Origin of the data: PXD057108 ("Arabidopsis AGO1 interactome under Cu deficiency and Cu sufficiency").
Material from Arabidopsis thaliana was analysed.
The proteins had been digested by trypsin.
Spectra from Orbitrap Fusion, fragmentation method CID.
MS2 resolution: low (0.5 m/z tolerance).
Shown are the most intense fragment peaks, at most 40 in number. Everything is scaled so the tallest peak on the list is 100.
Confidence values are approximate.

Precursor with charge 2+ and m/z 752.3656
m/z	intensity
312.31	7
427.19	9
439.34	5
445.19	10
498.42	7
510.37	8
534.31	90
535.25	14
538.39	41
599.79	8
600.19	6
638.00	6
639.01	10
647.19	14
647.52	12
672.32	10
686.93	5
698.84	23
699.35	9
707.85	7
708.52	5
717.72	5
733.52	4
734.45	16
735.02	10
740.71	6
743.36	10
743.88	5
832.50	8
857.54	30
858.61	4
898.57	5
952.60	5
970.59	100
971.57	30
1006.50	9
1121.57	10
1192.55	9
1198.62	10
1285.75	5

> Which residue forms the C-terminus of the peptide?
Residue: alanine (A).

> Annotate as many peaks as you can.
{"312.31": "b3", "498.42": "b5", "534.31": "y5", "535.25": "y5+i", "647.19": "y6", "672.32": "b6", "743.36": "precursor-H2O^2", "832.50": "y8", "857.54": "b8", "858.61": "b8+i", "952.60": "b9-H2O", "970.59": "b9", "971.57": "b9+i", "1006.50": "y9", "1121.57": "y10", "1192.55": "y11", "1198.62": "b11", "1285.75": "b12"}

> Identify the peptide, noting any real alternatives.
VVIADC(+71.04)GQLPMSEA
Est. probability: 0.90
Close rivals: -

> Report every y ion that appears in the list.
y5, y6, y8, y9, y10 and y11.